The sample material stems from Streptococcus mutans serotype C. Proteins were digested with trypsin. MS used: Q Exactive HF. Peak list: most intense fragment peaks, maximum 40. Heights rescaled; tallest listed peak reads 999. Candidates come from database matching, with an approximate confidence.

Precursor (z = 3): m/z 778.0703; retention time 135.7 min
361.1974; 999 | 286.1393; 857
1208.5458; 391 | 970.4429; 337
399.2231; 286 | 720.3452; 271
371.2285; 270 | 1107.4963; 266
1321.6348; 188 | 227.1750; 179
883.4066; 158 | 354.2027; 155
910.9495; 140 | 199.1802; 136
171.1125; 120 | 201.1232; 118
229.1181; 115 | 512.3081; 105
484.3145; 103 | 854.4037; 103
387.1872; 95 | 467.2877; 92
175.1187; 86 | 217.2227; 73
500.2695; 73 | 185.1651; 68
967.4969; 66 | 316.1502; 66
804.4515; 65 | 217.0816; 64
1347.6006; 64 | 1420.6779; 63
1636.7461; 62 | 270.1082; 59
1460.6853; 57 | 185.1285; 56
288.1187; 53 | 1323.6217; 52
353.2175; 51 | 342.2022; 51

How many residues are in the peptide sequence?
It contains 20 residues.

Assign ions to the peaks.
{"y_1": 175.1187, "y_2": 361.1974, "y_5": 720.3452, "y_6": 883.4066, "y_7": 970.4429, "y_8": 1107.4963, "y_9": 1208.5458, "y_10": 1321.6348, "y_14²⁺": 854.4037, "y_15²⁺": 910.9495, "y_16²⁺": 967.4969, "b_2": 171.1125, "b_3": 286.1393, "b_4": 399.2231, "b_5": 512.3081, "a_4": 371.2285, "a_5": 484.3145, "internal LA": 185.1285, "internal LL-CO": 199.1802, "internal DL-CO": 201.1232, "internal SE": 217.0816, "internal LL": 227.1750, "internal DL": 229.1181, "internal ASE-H2O": 270.1082, "internal ASE": 288.1187, "internal SEV": 316.1502, "internal DLL": 342.2022, "internal ASEV": 387.1872}

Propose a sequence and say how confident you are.
LGDLLLASEVITHSYPFDWR 99%

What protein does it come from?
Isoleucine--tRNA ligase (ileS, Q8DVD3), residues 380 to 399.

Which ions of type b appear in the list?
b2, b3, b4 and b5.

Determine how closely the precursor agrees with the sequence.
Computed m/z 778.0706, giving -0.4 ppm error.

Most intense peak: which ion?
m/z 361.1974 corresponds to y_2, i.e. the last 2 residues (WR), charge 1+.